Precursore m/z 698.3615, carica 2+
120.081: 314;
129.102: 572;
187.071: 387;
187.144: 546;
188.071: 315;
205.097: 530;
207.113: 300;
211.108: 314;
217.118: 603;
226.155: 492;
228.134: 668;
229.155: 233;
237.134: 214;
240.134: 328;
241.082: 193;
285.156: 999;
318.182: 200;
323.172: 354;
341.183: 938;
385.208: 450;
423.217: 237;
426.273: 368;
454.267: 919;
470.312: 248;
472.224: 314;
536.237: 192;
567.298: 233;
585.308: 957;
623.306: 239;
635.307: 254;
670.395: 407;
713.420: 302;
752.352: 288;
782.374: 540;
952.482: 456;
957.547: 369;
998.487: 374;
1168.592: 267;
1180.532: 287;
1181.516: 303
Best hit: VQGIFVEKYDPT
Estimated probability: 99%
Theoretical neutral mass: 1394.7082 Da
Matched intensity: 27%
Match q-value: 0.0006
Observed mass: 1394.708 Da
Specificity: one end was not made by the enzyme
Peak assignments:
120.081: 314 <imm F>;
129.102: 572 <none>;
187.071: 387 <none>;
187.144: 546 <none>;
188.071: 315 <none>;
205.097: 530 <none>;
207.113: 300 <none>;
211.108: 314 <b2-NH3>;
217.118: 603 <y2>;
226.155: 492 <none>;
228.134: 668 <b2>;
229.155: 233 <none>;
237.134: 214 <none>;
240.134: 328 <none>;
241.082: 193 <none>;
285.156: 999 <b3>;
318.182: 200 <int GIF>;
323.172: 354 <none>;
341.183: 938 <none>;
385.208: 450 <none>;
423.217: 237 <none>;
426.273: 368 <none>;
454.267: 919 <none>;
470.312: 248 <none>;
472.224: 314 <none>;
536.237: 192 <int EKYD>;
567.298: 233 <none>;
585.308: 957 <none>;
623.306: 239 <y5>;
635.307: 254 <none>;
670.395: 407 <none>;
713.420: 302 <none>;
752.352: 288 <y6>;
782.374: 540 <none>;
952.482: 456 <none>;
957.547: 369 <none>;
998.487: 374 <y8>;
1168.592: 267 <y10>;
1180.532: 287 <none>;
1181.516: 303 <none>

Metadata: The sample was taken from Homo sapiens. Protease for the digest: chymotrypsin. Spectra from Orbitrap Eclipse, fragmentation method HCD.